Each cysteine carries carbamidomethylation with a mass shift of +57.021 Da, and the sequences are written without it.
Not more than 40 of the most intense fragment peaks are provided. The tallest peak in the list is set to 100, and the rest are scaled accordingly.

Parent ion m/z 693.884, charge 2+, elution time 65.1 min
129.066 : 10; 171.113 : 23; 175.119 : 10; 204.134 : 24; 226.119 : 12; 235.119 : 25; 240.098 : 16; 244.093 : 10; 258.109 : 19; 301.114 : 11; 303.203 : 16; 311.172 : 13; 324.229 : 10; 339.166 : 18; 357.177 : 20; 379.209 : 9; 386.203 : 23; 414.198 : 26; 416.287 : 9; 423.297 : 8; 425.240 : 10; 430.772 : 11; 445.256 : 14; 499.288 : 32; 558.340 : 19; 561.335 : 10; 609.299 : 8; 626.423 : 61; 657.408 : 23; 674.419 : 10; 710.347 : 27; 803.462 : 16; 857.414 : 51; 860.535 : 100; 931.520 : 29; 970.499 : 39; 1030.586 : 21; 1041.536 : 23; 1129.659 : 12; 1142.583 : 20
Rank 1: EQVVQEISSVLR
Confidence: very high
Mods: none
Calculated mass: 1385.7514 Da
Organism: Dehalobacter restrictus
Residues the ladder does not order: E1-Q2, S8-L11
Peak assignments: [(175.119, "y1 +R"), (561.335, "y5"), (674.419, "y6 +I"), (803.462, "y7 +E"), (931.520, "y8 +Q"), (1030.586, "y9 +V"), (1129.659, "y10 +V"), (258.109, "b2 +EQ"), (357.177, "b3 +V"), (240.098, "b2-H2O"), (339.166, "b3-H2O")]

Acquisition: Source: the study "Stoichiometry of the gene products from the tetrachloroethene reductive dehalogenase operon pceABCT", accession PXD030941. Biological source: Dehalobacter restrictus. Cell-free extracts and soluble and membrane fractions from cultures grown on H2 with tetrachloroethene were analysed by discovery shotgun proteomics. These runs guided peptide selection for a targeted, heavy-peptide quantification. Proteins were subjected to digestion with trypsin. Fragmentation was carried out by HCD, with Orbitrap Exploris 480 as the instrument.